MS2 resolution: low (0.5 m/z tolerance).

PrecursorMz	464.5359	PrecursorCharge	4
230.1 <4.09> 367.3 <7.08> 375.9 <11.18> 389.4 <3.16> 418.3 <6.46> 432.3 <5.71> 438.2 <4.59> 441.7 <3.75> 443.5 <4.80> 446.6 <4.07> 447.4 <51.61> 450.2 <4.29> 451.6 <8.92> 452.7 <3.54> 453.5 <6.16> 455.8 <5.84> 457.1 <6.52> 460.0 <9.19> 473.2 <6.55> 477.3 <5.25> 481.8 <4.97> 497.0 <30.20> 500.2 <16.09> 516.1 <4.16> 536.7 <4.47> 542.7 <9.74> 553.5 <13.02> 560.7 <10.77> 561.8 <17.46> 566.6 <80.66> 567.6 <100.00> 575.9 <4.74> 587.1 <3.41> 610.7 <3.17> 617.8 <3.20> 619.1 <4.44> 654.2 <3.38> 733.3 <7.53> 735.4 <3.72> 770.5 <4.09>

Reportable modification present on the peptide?
Yes. On the peptide: a TMT 6/10/11-plex tag on the N-terminus, carbamidomethylation on C7, a TMT 6/10/11-plex tag on K8 and a TMT 6/10/11-plex tag on K9.

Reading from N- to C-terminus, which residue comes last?
K (lysine).

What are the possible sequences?
[TMT6plex]-RYSNLVC[Carbamidomethyl]K[TMT6plex]K[TMT6plex] (0.99)

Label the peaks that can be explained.
375.9  b4^2+
432.3  b5^2+
447.4  y3^2+
460.0  precursor-H2O^4+
481.8  b6^2+
497.0  y4^2+
553.5  y5^2+
561.8  b7^2+

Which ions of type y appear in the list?
y3, y4 and y5.